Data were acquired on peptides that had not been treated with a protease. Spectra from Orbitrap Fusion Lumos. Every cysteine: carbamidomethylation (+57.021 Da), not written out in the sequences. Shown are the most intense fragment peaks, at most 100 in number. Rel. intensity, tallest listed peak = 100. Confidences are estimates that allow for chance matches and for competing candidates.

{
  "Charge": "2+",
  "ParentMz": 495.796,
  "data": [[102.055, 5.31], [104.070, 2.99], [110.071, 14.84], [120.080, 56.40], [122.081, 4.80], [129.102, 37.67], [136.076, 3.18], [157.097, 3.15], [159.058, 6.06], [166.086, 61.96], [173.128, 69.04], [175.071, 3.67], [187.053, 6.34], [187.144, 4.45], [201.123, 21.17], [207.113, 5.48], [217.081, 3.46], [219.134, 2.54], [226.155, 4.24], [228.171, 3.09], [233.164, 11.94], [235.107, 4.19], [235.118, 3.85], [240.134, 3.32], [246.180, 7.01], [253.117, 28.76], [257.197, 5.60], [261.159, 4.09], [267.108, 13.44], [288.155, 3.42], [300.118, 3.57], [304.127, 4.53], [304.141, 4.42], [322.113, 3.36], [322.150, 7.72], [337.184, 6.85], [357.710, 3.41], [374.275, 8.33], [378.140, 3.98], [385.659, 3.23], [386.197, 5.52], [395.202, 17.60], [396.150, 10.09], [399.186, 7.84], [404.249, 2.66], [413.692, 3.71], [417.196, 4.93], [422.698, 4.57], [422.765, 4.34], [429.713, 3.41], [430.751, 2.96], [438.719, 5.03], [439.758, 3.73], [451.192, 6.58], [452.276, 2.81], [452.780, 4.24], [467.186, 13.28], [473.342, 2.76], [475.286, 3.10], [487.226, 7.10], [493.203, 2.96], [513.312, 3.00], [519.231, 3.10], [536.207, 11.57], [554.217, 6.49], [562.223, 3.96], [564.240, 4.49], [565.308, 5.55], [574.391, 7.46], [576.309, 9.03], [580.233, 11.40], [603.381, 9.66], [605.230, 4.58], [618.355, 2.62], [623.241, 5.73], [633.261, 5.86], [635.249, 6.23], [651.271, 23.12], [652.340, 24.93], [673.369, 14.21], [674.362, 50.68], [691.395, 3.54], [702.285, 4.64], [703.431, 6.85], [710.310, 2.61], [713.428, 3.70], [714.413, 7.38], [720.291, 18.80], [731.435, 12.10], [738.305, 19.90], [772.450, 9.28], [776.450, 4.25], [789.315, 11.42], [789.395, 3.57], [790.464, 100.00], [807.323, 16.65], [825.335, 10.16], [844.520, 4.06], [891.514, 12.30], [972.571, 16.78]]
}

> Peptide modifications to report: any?
No modification to report.

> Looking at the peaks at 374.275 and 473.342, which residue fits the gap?
The interval measures 99.067 and matches valine (V), residue mass 99.068.

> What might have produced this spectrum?
SLSETVKKV [high, 99%]

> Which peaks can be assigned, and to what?
102.055 imm E, 173.128 a(2), 201.123 b(2), 228.171 y(2)-H2O, 246.180 y(2), 288.155 b(3), 374.275 y(3), 399.186 b(4)-H2O, 417.196 b(4), 452.276 y(8)++, 473.342 y(4), 574.391 y(5), 703.431 y(6), 772.450 y(7)-H2O, 790.464 y(7)

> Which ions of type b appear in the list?
b2, b3 and b4.

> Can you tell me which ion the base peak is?
The peak at m/z 790.464 is y(7): the last 7 residues (SETVKKV), charge 1+.

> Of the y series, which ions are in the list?
y2, y3, y4, y5, y6, y7 and y8.